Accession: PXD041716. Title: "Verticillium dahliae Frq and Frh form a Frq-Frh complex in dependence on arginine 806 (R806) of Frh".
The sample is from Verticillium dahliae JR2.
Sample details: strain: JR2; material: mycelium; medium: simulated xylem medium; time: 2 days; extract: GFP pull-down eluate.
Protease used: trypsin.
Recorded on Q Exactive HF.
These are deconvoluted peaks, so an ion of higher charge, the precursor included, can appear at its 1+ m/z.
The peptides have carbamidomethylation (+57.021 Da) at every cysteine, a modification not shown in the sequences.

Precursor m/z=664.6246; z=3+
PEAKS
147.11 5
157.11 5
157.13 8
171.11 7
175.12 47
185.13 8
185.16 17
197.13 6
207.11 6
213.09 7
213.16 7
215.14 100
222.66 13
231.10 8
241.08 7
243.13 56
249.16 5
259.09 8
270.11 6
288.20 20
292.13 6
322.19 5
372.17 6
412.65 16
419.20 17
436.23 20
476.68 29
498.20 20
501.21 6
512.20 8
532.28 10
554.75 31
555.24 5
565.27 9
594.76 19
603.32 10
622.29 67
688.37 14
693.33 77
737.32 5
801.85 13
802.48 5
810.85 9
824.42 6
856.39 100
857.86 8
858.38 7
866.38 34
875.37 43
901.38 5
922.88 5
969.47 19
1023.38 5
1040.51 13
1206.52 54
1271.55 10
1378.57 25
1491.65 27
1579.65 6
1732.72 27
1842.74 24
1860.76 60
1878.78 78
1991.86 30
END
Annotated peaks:
175.12 y1 +R
322.19 y2 +F
436.23 y3 +N
565.27 y4 +E
622.29 y5 +G
693.33 y6 +A
856.39 y7 +Y
969.47 y8 +I
1040.51 y9 +A
1378.57 y12 +GD[Cation:Ca]Q
1491.65 y13 +L
810.85 y14++ +E
875.37 y15++ +E
1878.78 y16 +E
243.13 b2 +IE
372.17 b3 +E
501.21 b4 +E
1023.38 b9
157.11 y1-H2O
419.20 y3-NH3
737.32 y13-H2O++
801.85 y14-H2O++
1732.72 y15-NH3
866.38 y15-H2O++
1860.76 y16-H2O
215.14 a2
1991.86 precursor
157.13 AI-CO internal
171.11 LG internal
185.13 AI internal
231.10 EE-CO internal
241.08 EE-H2O internal
259.09 EE internal
292.13 YAG internal
Peptide call: IEEELGDQAIYAGENFR with a calcium ion in place of two protons (+37.947 Da); the site is not settled (probable, 90%)
Taxon: Verticillium dahliae